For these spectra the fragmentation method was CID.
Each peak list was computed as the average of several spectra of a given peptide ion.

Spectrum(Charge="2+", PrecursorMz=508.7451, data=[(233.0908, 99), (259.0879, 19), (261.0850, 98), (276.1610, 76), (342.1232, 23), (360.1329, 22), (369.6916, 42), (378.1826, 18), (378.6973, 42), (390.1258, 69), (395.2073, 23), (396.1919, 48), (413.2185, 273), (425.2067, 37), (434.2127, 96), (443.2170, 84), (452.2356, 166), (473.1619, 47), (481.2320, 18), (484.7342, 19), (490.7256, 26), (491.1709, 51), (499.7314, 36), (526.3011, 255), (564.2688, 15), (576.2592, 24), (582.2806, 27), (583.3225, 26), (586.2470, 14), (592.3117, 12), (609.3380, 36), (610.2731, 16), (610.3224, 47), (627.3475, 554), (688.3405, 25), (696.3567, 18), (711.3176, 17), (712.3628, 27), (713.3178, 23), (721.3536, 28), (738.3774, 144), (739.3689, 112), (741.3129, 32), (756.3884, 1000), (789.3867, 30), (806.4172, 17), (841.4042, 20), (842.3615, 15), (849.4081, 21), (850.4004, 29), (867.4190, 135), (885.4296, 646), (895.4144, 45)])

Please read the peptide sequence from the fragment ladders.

The neutral mass of the precursor (m/z 508.7451, 2+) is 1015.476 Da.

y series read C-terminus first; origin at water plus a proton (19.018):
y2 276.1610: +257.1432 = a gap consistent with E + K, or R + T
y3 413.2185: +137.0575 = H
y4 526.3011: +113.0826 = L/I
y5 627.3475: +101.0464 = T
y6 756.3884: +129.0409 = E
y7 885.4296: +129.0412 = E
Subtracting the last y ion from MH+: 131.05 = M

Stepping through the b ions from the N-terminus, beginning from a proton (1.007):
b2 261.0850: +260.0777 = a gap consistent with E + M
b3 390.1258: +129.0408 = E
b4 491.1709: +101.0451 = T
b6 741.3129: +250.1420 = a gap consistent with H + L/I
b7 842.3615: +101.0486 = T
Final b -> MH+ less water: 156.11 = R

Spectrum assigned to MEETLHTR (calc. 1015.476 Da). The mass differences alone cannot distinguish L from I.

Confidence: 0.99
Fragment matches: 276.1610 = y2, 413.2185 = y3, 526.3011 = y4, 627.3475 = y5, 756.3884 = y6, 378.6973 = y6++, 885.4296 = y7, 443.2170 = y7++, 261.0850 = b2, 390.1258 = b3, 491.1709 = b4, 741.3129 = b6, 842.3615 = b7, 395.2073 = y3-H2O, 396.1919 = y3-NH3, 609.3380 = y5-H2O, 610.3224 = y5-NH3, 738.3774 = y6-H2O, 739.3689 = y6-NH3, 369.6916 = y6-H2O++, 867.4190 = y7-H2O, 434.2127 = y7-H2O++, 473.1619 = b4-H2O, 586.2470 = b5-H2O, 233.0908 = a2, 713.3178 = a6, 499.7314 = p-H2O++, 259.0879 = internal-EE, 342.1232 = internal-EET-H2O, 360.1329 = internal-EET, 481.2320 = internal-ETLH